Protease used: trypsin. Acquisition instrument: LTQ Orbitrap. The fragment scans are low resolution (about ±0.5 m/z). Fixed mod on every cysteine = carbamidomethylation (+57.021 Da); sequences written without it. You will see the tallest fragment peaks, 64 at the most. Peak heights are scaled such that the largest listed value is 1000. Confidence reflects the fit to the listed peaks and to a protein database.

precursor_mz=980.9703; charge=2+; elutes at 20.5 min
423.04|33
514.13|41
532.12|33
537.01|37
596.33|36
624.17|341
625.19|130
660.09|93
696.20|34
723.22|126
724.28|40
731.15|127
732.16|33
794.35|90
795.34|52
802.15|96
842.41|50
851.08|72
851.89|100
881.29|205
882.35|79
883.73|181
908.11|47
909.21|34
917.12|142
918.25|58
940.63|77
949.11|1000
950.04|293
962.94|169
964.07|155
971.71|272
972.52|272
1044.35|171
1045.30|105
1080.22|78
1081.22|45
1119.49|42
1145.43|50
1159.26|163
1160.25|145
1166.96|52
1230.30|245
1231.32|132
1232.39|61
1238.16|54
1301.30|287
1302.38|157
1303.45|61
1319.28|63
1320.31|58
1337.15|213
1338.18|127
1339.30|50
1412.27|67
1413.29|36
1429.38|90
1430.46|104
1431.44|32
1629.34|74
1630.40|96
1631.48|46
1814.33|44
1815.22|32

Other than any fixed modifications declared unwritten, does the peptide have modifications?
Yes. Modification entry: oxidation on M1.

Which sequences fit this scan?
M[Oxidation]PSSLQAADYSAVSNYIK
Estimated confidence: near certain

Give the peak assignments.
423.04 [y3], 532.12 [b5], 537.01 [y4], 624.17 [y5], 625.19 [y5 isotope], 660.09 [b6], 723.22 [y6], 724.28 [y6 isotope], 731.15 [b7], 732.16 [b7 isotope], 794.35 [y7], 795.34 [y7 isotope], 802.15 [b8], 881.29 [y8], 882.35 [y8 isotope], 917.12 [b9], 918.25 [b9 isotope], 971.71 [precursor-H2O^2], 1044.35 [y9], 1045.30 [y9 isotope], 1080.22 [b10], 1081.22 [b10 isotope], 1159.26 [y10], 1160.25 [y10 isotope], 1230.30 [y11], 1231.32 [y11 isotope], 1238.16 [b12], 1301.30 [y12], 1302.38 [y12 isotope], 1319.28 [b13-H2O], 1337.15 [b13], 1338.18 [b13 isotope], 1429.38 [y13]